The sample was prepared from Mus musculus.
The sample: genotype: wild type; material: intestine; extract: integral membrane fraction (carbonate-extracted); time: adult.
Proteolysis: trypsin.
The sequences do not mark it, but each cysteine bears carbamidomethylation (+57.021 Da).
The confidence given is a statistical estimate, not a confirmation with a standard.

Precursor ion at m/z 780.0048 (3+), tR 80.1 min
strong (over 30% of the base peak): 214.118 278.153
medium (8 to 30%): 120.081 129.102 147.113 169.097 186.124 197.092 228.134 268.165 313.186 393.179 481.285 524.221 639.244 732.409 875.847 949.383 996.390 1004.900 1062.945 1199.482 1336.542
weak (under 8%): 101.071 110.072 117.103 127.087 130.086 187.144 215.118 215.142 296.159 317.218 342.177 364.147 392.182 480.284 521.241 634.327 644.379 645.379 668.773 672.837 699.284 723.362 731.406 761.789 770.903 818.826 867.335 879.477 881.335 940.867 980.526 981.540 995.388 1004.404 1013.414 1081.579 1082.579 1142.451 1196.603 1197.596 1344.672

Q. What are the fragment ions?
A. 147.113 -> y1; 278.153 -> y2; 393.179 -> y3; 197.092 -> y3++; 524.221 -> y4; 639.244 -> y5; 995.388 -> y8; 1142.451 -> y9; 1199.482 -> y10; 1336.542 -> y11; 668.773 -> y11++; 818.826 -> y14++; 875.847 -> y15++; 949.383 -> y16++; 1013.414 -> y17++; 1062.945 -> y18++; 214.118 -> b2; 313.186 -> b3; 129.102 -> y1-H2O; 130.086 -> y1-NH3; 867.335 -> y15-NH3++; 940.867 -> y16-NH3++; 1004.404 -> y17-H2O++; 1004.900 -> y17-NH3++; 296.159 -> b3-NH3; 186.124 -> a2; 228.134 -> VQ internal; 342.177 -> NVQ internal; 101.071 -> imm Q; 110.072 -> imm H; 120.081 -> imm F

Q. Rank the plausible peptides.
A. {"VNVQFNNGEHGFNNQDMDMK": "99%"}

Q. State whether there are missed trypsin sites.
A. None were missed.

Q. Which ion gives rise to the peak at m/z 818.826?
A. The peak at m/z 818.826 comes from y14++, that is, the last 14 residues (NGEHGFNNQDMDMK), charge 2+.

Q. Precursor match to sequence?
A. With a calculated m/z of 780.0040, the error comes to +1.0 ppm.